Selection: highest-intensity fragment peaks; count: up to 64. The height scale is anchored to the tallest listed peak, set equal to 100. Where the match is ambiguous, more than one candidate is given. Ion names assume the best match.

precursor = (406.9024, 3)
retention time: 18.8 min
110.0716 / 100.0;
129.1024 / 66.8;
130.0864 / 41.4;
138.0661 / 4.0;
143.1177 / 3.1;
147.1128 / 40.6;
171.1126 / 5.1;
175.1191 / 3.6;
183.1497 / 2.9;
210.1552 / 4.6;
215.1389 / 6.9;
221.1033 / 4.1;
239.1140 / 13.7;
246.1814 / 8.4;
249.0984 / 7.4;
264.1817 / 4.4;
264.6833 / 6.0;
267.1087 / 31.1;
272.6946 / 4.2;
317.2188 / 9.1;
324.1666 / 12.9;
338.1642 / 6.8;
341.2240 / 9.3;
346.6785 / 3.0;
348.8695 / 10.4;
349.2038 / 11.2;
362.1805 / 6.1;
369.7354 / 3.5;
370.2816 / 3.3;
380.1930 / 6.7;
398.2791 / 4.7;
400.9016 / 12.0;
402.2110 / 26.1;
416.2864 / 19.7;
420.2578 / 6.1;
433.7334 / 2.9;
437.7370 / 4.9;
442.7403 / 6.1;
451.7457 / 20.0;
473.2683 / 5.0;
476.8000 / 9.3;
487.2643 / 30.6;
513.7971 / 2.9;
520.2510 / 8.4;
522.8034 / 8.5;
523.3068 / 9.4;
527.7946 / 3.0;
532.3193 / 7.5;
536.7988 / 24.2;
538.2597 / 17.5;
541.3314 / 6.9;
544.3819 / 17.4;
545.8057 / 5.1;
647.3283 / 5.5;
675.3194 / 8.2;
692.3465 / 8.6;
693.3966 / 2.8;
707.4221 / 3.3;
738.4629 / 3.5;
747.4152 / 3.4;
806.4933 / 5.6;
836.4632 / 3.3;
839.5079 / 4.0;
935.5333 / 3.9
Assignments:
147.1128,y1 +K
246.1814,y2 +V
317.2188,y3 +A
416.2864,y4 +V
544.3819,y5 +K
272.6946,y5^2+
341.2240,y6^2+ +H
738.4629,y7 +G
369.7354,y7^2+
839.5079,y8 +T
420.2578,y8^2+
476.8000,y9^2+ +L
267.1087,b2 +HE
380.1930,b3 +L
538.2597,b5 +TG
675.3194,b6 +H
338.1642,b6^2+
402.2110,b7^2+ +K
451.7457,b8^2+ +V
487.2643,b9^2+ +A
536.7988,b10^2+ +V
129.1024,y1-18
130.0864,y1-17
398.2791,y4-18
264.1817,y5-17^2+
532.3193,y10-18^2+
249.0984,b2-18
362.1805,b3-18
520.2510,b5-18
442.7403,b8-18^2+
527.7946,b10-18^2+
239.1140,a2
647.3283,a6
400.9016,precursor-18^3+
143.1177,int VA-28
171.1126,int VA
215.1389,int LT
110.0716,imm H
Potential peptides:
1. HELTGHKVAVK (prob. 99%)
PTMs: none | Theoretical neutral mass: 1217.6881 Da | Share of listed intensity explained: 81% | Source protein: 5'-AMP-activated protein kinase catalytic subunit alpha-1 (PRKAA1, Q13131) | Residues: 46-56

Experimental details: Organism: Homo sapiens. Sample conditions: material: cultured breast cancer cells. The enzyme used for digestion was trypsin. Tandem mass spectra were obtained by HCD.